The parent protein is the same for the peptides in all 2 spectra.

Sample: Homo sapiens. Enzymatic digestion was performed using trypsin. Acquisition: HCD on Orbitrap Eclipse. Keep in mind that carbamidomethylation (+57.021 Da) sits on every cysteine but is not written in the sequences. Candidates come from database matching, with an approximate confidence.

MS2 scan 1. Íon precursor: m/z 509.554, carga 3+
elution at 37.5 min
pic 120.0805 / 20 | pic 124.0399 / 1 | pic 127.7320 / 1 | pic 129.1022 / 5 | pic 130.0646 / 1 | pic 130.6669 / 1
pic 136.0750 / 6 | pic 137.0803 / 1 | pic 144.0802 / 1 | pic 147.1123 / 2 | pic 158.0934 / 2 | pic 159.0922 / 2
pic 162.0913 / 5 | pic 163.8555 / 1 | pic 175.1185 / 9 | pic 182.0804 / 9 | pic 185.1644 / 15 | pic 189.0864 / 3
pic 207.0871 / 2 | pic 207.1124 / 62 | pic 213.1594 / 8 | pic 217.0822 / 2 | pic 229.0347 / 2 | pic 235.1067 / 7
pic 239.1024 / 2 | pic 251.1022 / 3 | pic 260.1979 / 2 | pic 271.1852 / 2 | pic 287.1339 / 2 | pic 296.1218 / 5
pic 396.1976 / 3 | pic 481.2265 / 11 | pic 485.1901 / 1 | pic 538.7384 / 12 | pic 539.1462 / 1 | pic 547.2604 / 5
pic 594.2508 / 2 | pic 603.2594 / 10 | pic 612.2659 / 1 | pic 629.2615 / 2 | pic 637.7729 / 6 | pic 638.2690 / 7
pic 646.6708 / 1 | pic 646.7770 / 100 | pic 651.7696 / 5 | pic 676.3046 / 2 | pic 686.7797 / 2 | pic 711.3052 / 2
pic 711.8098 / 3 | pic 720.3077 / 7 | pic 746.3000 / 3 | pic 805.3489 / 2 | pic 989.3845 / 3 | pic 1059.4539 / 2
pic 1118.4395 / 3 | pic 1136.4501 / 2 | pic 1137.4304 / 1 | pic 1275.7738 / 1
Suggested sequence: SFSEDREEGWER
Confidence: very high, 99%
Peaks accounted for: 646.7770 y10++, 207.1124 a2, 120.0805 immonium F, 538.7384 y8++, 481.2265 y7++, 603.2594 y9++, 175.1185 y1, 720.3077 y11++, 638.2690 y10-NH3++, 235.1067 b2, 637.7729 y10-H2O++, 547.2604 y4, 189.0864 int SE-CO, 711.8098 y11-H2O++ isotope, 594.2508 y9-H2O++, 217.0822 int SE, 711.3052 y11-H2O++, 1059.4539 y8-NH3, 676.3046 y5, 805.3489 y6, 159.0922 immonium W, 158.0934 y1-NH3, 287.1339 y2-NH3

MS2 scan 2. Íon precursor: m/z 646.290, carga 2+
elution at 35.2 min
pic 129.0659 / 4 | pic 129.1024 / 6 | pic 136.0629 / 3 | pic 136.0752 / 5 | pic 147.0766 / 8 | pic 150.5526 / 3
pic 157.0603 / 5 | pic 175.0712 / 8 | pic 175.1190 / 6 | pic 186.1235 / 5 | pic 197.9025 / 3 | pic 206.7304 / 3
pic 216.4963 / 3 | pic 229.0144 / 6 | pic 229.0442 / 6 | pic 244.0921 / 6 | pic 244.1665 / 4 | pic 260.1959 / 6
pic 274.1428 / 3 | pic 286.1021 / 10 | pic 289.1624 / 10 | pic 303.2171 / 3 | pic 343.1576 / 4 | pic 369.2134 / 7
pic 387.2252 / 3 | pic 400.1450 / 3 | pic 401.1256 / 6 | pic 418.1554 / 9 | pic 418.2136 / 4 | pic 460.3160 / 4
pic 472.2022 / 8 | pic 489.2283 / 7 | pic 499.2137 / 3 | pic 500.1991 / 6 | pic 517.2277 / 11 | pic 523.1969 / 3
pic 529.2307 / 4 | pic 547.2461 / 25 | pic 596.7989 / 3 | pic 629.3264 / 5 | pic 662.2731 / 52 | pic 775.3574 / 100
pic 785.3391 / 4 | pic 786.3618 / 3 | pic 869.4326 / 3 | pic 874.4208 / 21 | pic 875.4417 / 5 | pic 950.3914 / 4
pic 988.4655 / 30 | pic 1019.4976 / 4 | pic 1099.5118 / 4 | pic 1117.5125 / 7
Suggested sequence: SSENVLDEEGGR
Confidence: very high, 99%
Peaks accounted for: 775.3574 y7, 662.2731 y6, 988.4655 y9, 547.2461 y5, 874.4208 y8, 517.2277 b5, 289.1624 y3, 286.1021 b3-H2O, 418.1554 b4, 147.0766 a2, 175.0712 b2, 1117.5125 y10, 489.2283 a5, 244.0921 int EN, 175.1190 y1, 500.1991 b5-NH3, 401.1256 b4-NH3, 157.0603 b2-H2O, 529.2307 y5-H2O, 400.1450 b4-H2O, 499.2137 b5-H2O

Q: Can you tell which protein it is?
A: Microtubule-associated serine/threonine-protein kinase 3 (MAST3, O60307).

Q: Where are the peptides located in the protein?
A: SSENVLDEEGGR (134-145), SFSEDREEGWER (726-737).

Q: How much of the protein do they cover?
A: 24 of its 1309 residues (2%).